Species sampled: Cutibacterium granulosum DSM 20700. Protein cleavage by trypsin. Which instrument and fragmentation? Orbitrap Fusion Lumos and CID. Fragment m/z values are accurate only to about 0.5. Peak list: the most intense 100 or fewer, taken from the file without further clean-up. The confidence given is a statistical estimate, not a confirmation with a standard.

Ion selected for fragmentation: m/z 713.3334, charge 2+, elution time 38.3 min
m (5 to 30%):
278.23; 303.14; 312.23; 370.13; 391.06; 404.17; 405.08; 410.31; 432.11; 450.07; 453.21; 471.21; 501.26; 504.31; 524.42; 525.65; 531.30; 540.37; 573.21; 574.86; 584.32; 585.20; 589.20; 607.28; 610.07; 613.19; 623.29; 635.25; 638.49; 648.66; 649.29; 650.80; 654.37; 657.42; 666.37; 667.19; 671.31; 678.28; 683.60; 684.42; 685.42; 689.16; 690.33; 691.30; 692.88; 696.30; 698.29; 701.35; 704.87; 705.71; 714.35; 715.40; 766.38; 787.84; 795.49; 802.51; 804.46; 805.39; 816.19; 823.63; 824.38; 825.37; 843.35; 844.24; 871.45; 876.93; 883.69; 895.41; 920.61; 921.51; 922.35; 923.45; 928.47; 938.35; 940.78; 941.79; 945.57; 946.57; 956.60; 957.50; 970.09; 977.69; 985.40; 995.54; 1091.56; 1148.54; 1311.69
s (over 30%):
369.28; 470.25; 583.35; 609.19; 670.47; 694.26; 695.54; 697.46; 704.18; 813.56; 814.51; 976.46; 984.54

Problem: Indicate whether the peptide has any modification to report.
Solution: No, there is none to report.

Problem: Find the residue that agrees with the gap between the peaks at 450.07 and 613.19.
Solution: Peak-to-peak difference 163.12; matches tyrosine (Y), residue mass 163.06.

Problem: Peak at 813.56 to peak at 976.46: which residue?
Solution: Gap of 162.90 observed, consistent with residue mass 163.06 for tyrosine (Y).

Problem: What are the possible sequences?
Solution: GGYGDYVMITGHR
Assignment confidence: 99%

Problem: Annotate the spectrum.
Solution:
m/z 278.23: b_3
m/z 312.23: y_2
m/z 369.28: y_3
m/z 370.13: y_3 isotope
m/z 432.11: b_5-H2O
m/z 450.07: b_5
m/z 453.21: y_4-NH3
m/z 470.25: y_4
m/z 471.21: y_4 isotope
m/z 583.35: y_5
m/z 584.32: y_5 isotope
m/z 613.19: b_6
m/z 694.26: b_7-H2O
m/z 704.18: precursor-H2O 2+
m/z 813.56: y_7
m/z 814.51: y_7 isotope
m/z 843.35: b_8
m/z 938.35: b_9-H2O
m/z 956.60: b_9
m/z 957.50: b_9 isotope
m/z 976.46: y_8
m/z 1091.56: y_9
m/z 1148.54: y_10
m/z 1311.69: y_11

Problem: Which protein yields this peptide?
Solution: DUF3097 domain-containing protein (H641_00055, U1FFS0), residues 187 to 199; it is shared, with other genes numbering 1.

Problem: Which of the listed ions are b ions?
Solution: b3, b5, b6, b8 and b9.

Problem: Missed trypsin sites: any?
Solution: Missed cleavages: none.